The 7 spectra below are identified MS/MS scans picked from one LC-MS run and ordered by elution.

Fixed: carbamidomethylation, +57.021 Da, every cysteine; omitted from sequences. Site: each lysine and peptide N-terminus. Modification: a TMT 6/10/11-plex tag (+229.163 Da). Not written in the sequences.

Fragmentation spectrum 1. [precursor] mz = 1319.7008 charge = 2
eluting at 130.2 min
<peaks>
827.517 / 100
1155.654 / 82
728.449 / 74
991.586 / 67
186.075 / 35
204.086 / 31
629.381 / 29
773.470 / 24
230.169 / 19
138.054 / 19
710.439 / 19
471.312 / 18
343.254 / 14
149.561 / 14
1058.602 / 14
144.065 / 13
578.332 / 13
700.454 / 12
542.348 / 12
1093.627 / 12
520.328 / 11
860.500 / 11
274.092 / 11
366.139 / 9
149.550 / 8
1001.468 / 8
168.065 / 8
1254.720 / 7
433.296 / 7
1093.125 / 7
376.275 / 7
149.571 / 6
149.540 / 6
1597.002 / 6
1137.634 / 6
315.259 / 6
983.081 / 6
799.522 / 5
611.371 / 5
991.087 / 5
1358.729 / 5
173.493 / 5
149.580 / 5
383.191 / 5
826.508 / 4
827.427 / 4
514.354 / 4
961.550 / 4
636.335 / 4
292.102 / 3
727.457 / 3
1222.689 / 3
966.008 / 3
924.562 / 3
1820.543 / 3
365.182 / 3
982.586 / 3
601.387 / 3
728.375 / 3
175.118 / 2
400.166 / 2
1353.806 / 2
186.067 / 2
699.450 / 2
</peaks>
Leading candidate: LQASVVPPTSPGVSGK plus O-linked sugar of composition HexNAc1Hex1NeuAc1 (+656.228 Da), site not determined
Chance of being right: 0.90
Not ruled out: none close
Peak assignments:
<peaks>
827.517 / 100 b6
1155.654 / 82 y10
728.449 / 74 b5
991.586 / 67 Y0 2+
186.075 / 35 HexNAc-H2O
204.086 / 31 HexNAc
629.381 / 29 b4
773.470 / 24 y6
230.169 / 19 intact tag
138.054 / 19 HexNAc fragment
710.439 / 19 b5-H2O
471.312 / 18 b2
343.254 / 14 b1
149.561 / 14 none
1058.602 / 14 y9
144.065 / 13 HexNAc fragment
578.332 / 13 y10 2+
700.454 / 12 a5
542.348 / 12 b3
1093.627 / 12 Y1 2+ M+1
520.328 / 11 y3
860.500 / 11 y7
274.092 / 11 NeuAc-H2O
366.139 / 9 HexHexNAc
149.550 / 8 none
1001.468 / 8 none
168.065 / 8 HexNAc-2H2O
1254.720 / 7 y11
433.296 / 7 y2
1093.125 / 7 Y1 2+
376.275 / 7 y1
149.571 / 6 none
149.540 / 6 none
1597.002 / 6 none
1137.634 / 6 y10-H2O
315.259 / 6 a1
983.081 / 6 none
799.522 / 5 a6
611.371 / 5 b4-H2O
991.087 / 5 none
1358.729 / 5 none
173.493 / 5 none
149.580 / 5 none
383.191 / 5 int(PPTS)
826.508 / 4 none
827.427 / 4 none
514.354 / 4 a3
961.550 / 4 y8
636.335 / 4 none
292.102 / 3 NeuAc
727.457 / 3 none
1222.689 / 3 none
966.008 / 3 none
924.562 / 3 b7
1820.543 / 3 none
365.182 / 3 none
982.586 / 3 none
601.387 / 3 y4-H2O
728.375 / 3 none
175.118 / 2 none
400.166 / 2 none
1353.806 / 2 none
186.067 / 2 none
699.450 / 2 none
</peaks>

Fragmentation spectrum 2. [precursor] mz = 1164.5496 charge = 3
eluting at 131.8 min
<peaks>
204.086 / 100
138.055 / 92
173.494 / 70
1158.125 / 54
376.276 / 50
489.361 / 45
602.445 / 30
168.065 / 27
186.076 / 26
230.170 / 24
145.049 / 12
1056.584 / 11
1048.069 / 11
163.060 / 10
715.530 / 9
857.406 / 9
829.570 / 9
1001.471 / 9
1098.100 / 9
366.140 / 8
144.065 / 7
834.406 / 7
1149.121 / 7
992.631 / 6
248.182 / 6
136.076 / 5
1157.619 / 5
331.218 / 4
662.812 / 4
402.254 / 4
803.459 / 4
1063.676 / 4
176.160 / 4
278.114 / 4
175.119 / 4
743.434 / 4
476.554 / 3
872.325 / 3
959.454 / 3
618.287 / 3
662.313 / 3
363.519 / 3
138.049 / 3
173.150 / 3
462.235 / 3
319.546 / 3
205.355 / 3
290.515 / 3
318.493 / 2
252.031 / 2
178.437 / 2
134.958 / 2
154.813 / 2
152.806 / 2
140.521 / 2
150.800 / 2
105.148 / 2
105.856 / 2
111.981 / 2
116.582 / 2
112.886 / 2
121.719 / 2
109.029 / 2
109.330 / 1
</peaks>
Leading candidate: TAN[Glycan:HexNAc2Hex6]DTSTEAYNLLLK selected as M+1
Chance of being right: 0.90
Not ruled out: none close
Explained intensity: 69% | Backbone bonds with an ion: 9 of 14
Peak assignments:
<peaks>
204.086 / 100 HexNAc
138.055 / 92 HexNAc fragment
173.494 / 70 none
1158.125 / 54 Y1 2+
376.276 / 50 y1
489.361 / 45 y2
602.445 / 30 y3
168.065 / 27 HexNAc-2H2O
186.076 / 26 HexNAc-H2O
230.170 / 24 intact tag
145.049 / 12 none
1056.584 / 11 Y0 2+
1048.069 / 11 none
163.060 / 10 none
715.530 / 9 y4
857.406 / 9 none
829.570 / 9 y5
1001.471 / 9 none
1098.100 / 9 none
366.140 / 8 HexHexNAc
144.065 / 7 HexNAc fragment
834.406 / 7 none
1149.121 / 7 none
992.631 / 6 y6
248.182 / 6 none
136.076 / 5 imm(Y)
1157.619 / 5 none
331.218 / 4 b1
662.812 / 4 none
402.254 / 4 b2
803.459 / 4 none
1063.676 / 4 y7
176.160 / 4 none
278.114 / 4 int(YN)
175.119 / 4 none
743.434 / 4 none
476.554 / 3 none
872.325 / 3 none
959.454 / 3 none
618.287 / 3 none
662.313 / 3 none
363.519 / 3 none
138.049 / 3 none
173.150 / 3 none
462.235 / 3 int(AYNL)
319.546 / 3 none
205.355 / 3 none
290.515 / 3 none
318.493 / 2 none
252.031 / 2 none
178.437 / 2 none
134.958 / 2 none
154.813 / 2 none
152.806 / 2 none
140.521 / 2 none
150.800 / 2 none
105.148 / 2 none
105.856 / 2 none
111.981 / 2 none
116.582 / 2 none
112.886 / 2 none
121.719 / 2 none
109.029 / 2 none
109.330 / 1 none
</peaks>

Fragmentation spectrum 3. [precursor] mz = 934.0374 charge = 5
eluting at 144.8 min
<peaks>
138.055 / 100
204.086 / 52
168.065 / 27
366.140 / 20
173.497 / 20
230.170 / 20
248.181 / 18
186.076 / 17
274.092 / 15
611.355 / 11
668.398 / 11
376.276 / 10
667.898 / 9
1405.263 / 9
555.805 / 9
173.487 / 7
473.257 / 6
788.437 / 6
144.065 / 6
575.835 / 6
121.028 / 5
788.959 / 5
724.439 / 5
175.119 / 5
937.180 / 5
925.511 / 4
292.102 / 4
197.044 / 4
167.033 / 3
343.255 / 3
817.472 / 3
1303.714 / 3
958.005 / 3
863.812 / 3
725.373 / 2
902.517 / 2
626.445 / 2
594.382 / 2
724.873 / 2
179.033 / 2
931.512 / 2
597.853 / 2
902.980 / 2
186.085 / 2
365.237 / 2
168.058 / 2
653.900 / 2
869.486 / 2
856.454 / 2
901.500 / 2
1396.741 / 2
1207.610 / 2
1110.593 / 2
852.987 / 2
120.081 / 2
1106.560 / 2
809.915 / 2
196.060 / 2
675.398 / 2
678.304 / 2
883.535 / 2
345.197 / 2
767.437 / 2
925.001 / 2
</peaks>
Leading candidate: YKGTAGNALLEGASQLVGENR carrying about 2060 Da of N-glycan of unsettled composition
Chance of being right: 0.90
Not ruled out: none close
Peak assignments:
<peaks>
138.055 / 100 HexNAc fragment
204.086 / 52 HexNAc
168.065 / 27 HexNAc-2H2O
366.140 / 20 HexHexNAc
173.497 / 20 none
230.170 / 20 intact tag
248.181 / 18 none
186.076 / 17 HexNAc-H2O
274.092 / 15 NeuAc-H2O
611.355 / 11 b8 2+
668.398 / 11 b9 2+ M+1
376.276 / 10 none
667.898 / 9 b9 2+
1405.263 / 9 Y1 2+
555.805 / 9 none
173.487 / 7 none
473.257 / 6 none
788.437 / 6 none
144.065 / 6 HexNAc fragment
575.835 / 6 b7 2+
121.028 / 5 none
788.959 / 5 b11 2+
724.439 / 5 b10 2+
175.119 / 5 y1
937.180 / 5 Y1 3+
925.511 / 4 none
292.102 / 4 NeuAc
197.044 / 4 none
167.033 / 3 none
343.255 / 3 none
817.472 / 3 b12 2+
1303.714 / 3 Y0 2+
958.005 / 3 none
863.812 / 3 none
725.373 / 2 none
902.517 / 2 none
626.445 / 2 none
594.382 / 2 none
724.873 / 2 none
179.033 / 2 none
931.512 / 2 none
597.853 / 2 none
902.980 / 2 none
186.085 / 2 none
365.237 / 2 a1
168.058 / 2 none
653.900 / 2 none
869.486 / 2 Y0 3+
856.454 / 2 none
901.500 / 2 none
1396.741 / 2 none
1207.610 / 2 none
1110.593 / 2 none
852.987 / 2 b13 2+
120.081 / 2 none
1106.560 / 2 none
809.915 / 2 none
196.060 / 2 none
675.398 / 2 none
678.304 / 2 none
883.535 / 2 none
345.197 / 2 none
767.437 / 2 none
925.001 / 2 none
</peaks>

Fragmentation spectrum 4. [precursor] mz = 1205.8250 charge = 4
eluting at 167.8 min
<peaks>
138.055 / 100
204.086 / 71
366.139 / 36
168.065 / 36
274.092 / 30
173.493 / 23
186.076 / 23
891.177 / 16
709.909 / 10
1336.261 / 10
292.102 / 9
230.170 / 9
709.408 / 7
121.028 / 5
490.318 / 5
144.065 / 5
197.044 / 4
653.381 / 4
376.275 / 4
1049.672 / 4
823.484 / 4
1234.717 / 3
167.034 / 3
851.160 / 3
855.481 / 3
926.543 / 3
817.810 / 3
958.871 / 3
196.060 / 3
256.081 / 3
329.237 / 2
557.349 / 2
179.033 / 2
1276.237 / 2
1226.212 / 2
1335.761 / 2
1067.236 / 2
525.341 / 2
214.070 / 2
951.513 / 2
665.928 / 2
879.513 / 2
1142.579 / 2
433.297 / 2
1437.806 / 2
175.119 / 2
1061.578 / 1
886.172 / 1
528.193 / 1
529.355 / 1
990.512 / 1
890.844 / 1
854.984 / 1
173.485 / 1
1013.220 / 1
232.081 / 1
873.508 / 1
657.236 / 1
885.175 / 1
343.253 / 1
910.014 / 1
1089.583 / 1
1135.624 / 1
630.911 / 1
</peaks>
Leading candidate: LSVYKPLAGNNSLYGGK plus an N-glycan near 2352 Da; its composition is open
Chance of being right: 0.90
Not ruled out: none close
Peak assignments:
<peaks>
138.055 / 100 HexNAc fragment
204.086 / 71 HexNAc
366.139 / 36 HexHexNAc
168.065 / 36 HexNAc-2H2O
274.092 / 30 NeuAc-H2O
173.493 / 23 none
186.076 / 23 HexNAc-H2O
891.177 / 16 Y1 3+
709.909 / 10 none
1336.261 / 10 Y1 2+
292.102 / 9 NeuAc
230.170 / 9 intact tag
709.408 / 7 y16 3+
121.028 / 5 none
490.318 / 5 y3
144.065 / 5 HexNAc fragment
197.044 / 4 none
653.381 / 4 y4
376.275 / 4 y1
1049.672 / 4 b5
823.484 / 4 Y0 3+
1234.717 / 3 Y0 2+
167.034 / 3 none
851.160 / 3 none
855.481 / 3 none
926.543 / 3 none
817.810 / 3 none
958.871 / 3 Y2 3+
196.060 / 3 none
256.081 / 3 none
329.237 / 2 none
557.349 / 2 none
179.033 / 2 none
1276.237 / 2 none
1226.212 / 2 none
1335.761 / 2 none
1067.236 / 2 none
525.341 / 2 b5 2+
214.070 / 2 none
951.513 / 2 none
665.928 / 2 b8 2+
879.513 / 2 none
1142.579 / 2 none
433.297 / 2 y2
1437.806 / 2 Y2 2+
175.119 / 2 none
1061.578 / 1 none
886.172 / 1 none
528.193 / 1 Hex2HexNAc
529.355 / 1 b3
990.512 / 1 none
890.844 / 1 none
854.984 / 1 none
173.485 / 1 none
1013.220 / 1 none
232.081 / 1 none
873.508 / 1 none
657.236 / 1 HexHexNAcNeuAc
885.175 / 1 none
343.253 / 1 b1
910.014 / 1 none
1089.583 / 1 none
1135.624 / 1 none
630.911 / 1 none
</peaks>

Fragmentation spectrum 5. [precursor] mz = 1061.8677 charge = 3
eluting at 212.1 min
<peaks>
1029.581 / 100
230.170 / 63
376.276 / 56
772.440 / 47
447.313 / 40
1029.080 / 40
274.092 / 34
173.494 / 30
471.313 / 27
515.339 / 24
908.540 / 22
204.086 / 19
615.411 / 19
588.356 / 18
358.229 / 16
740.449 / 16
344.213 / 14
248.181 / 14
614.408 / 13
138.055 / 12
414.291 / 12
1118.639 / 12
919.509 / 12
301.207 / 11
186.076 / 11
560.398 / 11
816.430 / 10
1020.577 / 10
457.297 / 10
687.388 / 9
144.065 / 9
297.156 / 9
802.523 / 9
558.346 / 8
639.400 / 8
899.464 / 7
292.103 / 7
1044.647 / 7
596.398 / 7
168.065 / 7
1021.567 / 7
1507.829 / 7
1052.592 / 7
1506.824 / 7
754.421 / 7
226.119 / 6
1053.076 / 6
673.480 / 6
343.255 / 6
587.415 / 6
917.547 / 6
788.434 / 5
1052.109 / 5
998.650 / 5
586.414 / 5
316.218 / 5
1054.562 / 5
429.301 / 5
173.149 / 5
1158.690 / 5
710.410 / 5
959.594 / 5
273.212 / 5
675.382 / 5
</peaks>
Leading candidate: QLPATPAPQALFPSPDK with O-linked sugar of composition HexNAc1Hex1NeuAc2 (+947.323 Da) (unlocalised)
Chance of being right: 0.90
Not ruled out: none close
Peak assignments:
<peaks>
1029.581 / 100 none
230.170 / 63 intact tag
376.276 / 56 y1
772.440 / 47 y5
447.313 / 40 none
1029.080 / 40 none
274.092 / 34 NeuAc-H2O
173.494 / 30 none
471.313 / 27 b2
515.339 / 24 none
908.540 / 22 b7
204.086 / 19 HexNAc
615.411 / 19 none
588.356 / 18 y3
358.229 / 16 b1
740.449 / 16 b5
344.213 / 14 none
248.181 / 14 none
614.408 / 13 none
138.055 / 12 HexNAc fragment
414.291 / 12 none
1118.639 / 12 Y0 2+
919.509 / 12 y6
301.207 / 11 none
186.076 / 11 HexNAc-H2O
560.398 / 11 none
816.430 / 10 none
1020.577 / 10 none
457.297 / 10 none
687.388 / 9 none
144.065 / 9 HexNAc fragment
297.156 / 9 int(APQ)
802.523 / 9 none
558.346 / 8 none
639.400 / 8 b4
899.464 / 7 none
292.103 / 7 NeuAc
1044.647 / 7 none
596.398 / 7 none
168.065 / 7 HexNAc-2H2O
1021.567 / 7 none
1507.829 / 7 none
1052.592 / 7 none
1506.824 / 7 none
754.421 / 7 none
226.119 / 6 none
1053.076 / 6 none
673.480 / 6 none
343.255 / 6 none
587.415 / 6 none
917.547 / 6 none
788.434 / 5 none
1052.109 / 5 none
998.650 / 5 none
586.414 / 5 none
316.218 / 5 none
1054.562 / 5 none
429.301 / 5 none
173.149 / 5 none
1158.690 / 5 none
710.410 / 5 none
959.594 / 5 none
273.212 / 5 none
675.382 / 5 y4
</peaks>

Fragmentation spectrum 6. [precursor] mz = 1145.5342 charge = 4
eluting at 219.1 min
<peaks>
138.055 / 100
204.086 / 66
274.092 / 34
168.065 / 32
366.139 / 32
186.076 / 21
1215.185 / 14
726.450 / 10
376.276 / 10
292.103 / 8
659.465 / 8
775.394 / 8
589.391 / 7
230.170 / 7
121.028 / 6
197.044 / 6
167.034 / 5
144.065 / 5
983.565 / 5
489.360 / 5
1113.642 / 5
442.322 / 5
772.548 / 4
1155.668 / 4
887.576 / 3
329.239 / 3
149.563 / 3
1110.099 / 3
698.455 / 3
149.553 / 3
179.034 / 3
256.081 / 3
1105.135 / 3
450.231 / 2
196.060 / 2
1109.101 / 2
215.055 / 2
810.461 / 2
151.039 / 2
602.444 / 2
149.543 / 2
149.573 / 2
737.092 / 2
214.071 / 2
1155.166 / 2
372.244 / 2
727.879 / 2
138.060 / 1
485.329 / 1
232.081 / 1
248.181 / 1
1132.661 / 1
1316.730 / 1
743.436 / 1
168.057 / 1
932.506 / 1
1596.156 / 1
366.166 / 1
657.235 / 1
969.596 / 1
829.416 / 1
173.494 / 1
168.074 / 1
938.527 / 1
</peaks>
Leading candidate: VIFHPDN[Glycan:HexNAc4Hex5Fuc1NeuAc2]STVDIGLIK selected as M+2
Chance of being right: 0.90
Not ruled out: none close
Explained intensity: 81% | Backbone bonds with an ion: 11 of 15
Peak assignments:
<peaks>
138.055 / 100 HexNAc fragment
204.086 / 66 HexNAc
274.092 / 34 NeuAc-H2O
168.065 / 32 HexNAc-2H2O
366.139 / 32 HexHexNAc
186.076 / 21 HexNAc-H2O
1215.185 / 14 Y1 2+
726.450 / 10 b4
376.276 / 10 y1
292.103 / 8 NeuAc
659.465 / 8 y4
775.394 / 8 none
589.391 / 7 b3
230.170 / 7 intact tag
121.028 / 6 none
197.044 / 6 none
167.034 / 5 none
144.065 / 5 HexNAc fragment
983.565 / 5 none
489.360 / 5 y2
1113.642 / 5 Y0 2+
442.322 / 5 b2
772.548 / 4 y5
1155.668 / 4 none
887.576 / 3 y6
329.239 / 3 b1
149.563 / 3 none
1110.099 / 3 none
698.455 / 3 a4
149.553 / 3 none
179.034 / 3 none
256.081 / 3 none
1105.135 / 3 none
450.231 / 2 none
196.060 / 2 none
1109.101 / 2 none
215.055 / 2 none
810.461 / 2 none
151.039 / 2 none
602.444 / 2 y3
149.543 / 2 none
149.573 / 2 none
737.092 / 2 none
214.071 / 2 none
1155.166 / 2 none
372.244 / 2 none
727.879 / 2 b11 2+
138.060 / 1 none
485.329 / 1 none
232.081 / 1 none
248.181 / 1 none
1132.661 / 1 none
1316.730 / 1 Y2 2+
743.436 / 1 none
168.057 / 1 none
932.506 / 1 none
1596.156 / 1 none
366.166 / 1 none
657.235 / 1 HexHexNAcNeuAc
969.596 / 1 none
829.416 / 1 none
173.494 / 1 none
168.074 / 1 none
938.527 / 1 b6
</peaks>

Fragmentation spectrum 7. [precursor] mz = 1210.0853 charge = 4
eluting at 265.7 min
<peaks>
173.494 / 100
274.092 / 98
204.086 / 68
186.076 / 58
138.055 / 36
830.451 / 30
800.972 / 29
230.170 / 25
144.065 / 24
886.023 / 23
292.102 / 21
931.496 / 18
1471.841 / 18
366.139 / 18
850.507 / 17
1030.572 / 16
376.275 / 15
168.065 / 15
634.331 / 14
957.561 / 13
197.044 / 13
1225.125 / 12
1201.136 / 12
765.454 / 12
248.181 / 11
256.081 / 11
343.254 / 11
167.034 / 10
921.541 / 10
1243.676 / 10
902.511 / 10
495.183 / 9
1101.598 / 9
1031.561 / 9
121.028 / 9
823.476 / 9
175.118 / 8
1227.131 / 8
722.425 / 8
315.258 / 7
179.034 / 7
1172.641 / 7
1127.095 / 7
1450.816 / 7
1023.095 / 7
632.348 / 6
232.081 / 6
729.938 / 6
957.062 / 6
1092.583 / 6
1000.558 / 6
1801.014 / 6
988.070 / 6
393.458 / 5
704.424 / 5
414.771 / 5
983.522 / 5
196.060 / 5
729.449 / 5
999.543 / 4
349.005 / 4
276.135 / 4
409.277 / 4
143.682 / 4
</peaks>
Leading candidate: RLGTAQTPPPPLAAVAAAVTPVPQFSR, carrying O-linked sugar of composition HexNAc2Hex2NeuAc4 (+1894.646 Da) at an undetermined site
Chance of being right: 0.90
Not ruled out: none close
Peak assignments:
<peaks>
173.494 / 100 none
274.092 / 98 NeuAc-H2O
204.086 / 68 HexNAc
186.076 / 58 HexNAc-H2O
138.055 / 36 HexNAc fragment
830.451 / 30 y7
800.972 / 29 b14 2+
230.170 / 25 intact tag
144.065 / 24 HexNAc fragment
886.023 / 23 b16 2+
292.102 / 21 NeuAc
931.496 / 18 y8
1471.841 / 18 Y0 2+
366.139 / 18 HexHexNAc
850.507 / 17 b15 2+
1030.572 / 16 y9
376.275 / 15 none
168.065 / 15 HexNAc-2H2O
634.331 / 14 y5
957.561 / 13 b7
197.044 / 13 none
1225.125 / 12 none
1201.136 / 12 none
765.454 / 12 b13 2+
248.181 / 11 none
256.081 / 11 none
343.254 / 11 none
167.034 / 10 none
921.541 / 10 b17 2+
1243.676 / 10 y12
902.511 / 10 none
495.183 / 9 none
1101.598 / 9 y10
1031.561 / 9 none
121.028 / 9 none
823.476 / 9 none
175.118 / 8 y1
1227.131 / 8 none
722.425 / 8 none
315.258 / 7 none
179.034 / 7 none
1172.641 / 7 y11
1127.095 / 7 none
1450.816 / 7 none
1023.095 / 7 none
632.348 / 6 none
232.081 / 6 none
729.938 / 6 b12 2+
957.062 / 6 b18 2+
1092.583 / 6 none
1000.558 / 6 none
1801.014 / 6 none
988.070 / 6 none
393.458 / 5 none
704.424 / 5 none
414.771 / 5 none
983.522 / 5 none
196.060 / 5 none
729.449 / 5 none
999.543 / 4 none
349.005 / 4 none
276.135 / 4 int(QF)
409.277 / 4 none
143.682 / 4 none
</peaks>

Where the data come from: Organism of origin: Sus scrofa domesticus. Recorded for this sample: strain: Large White; material: myocardial tissue. The protease used was trypsin. Precursors were fragmented using HCD; instrument: Orbitrap Fusion.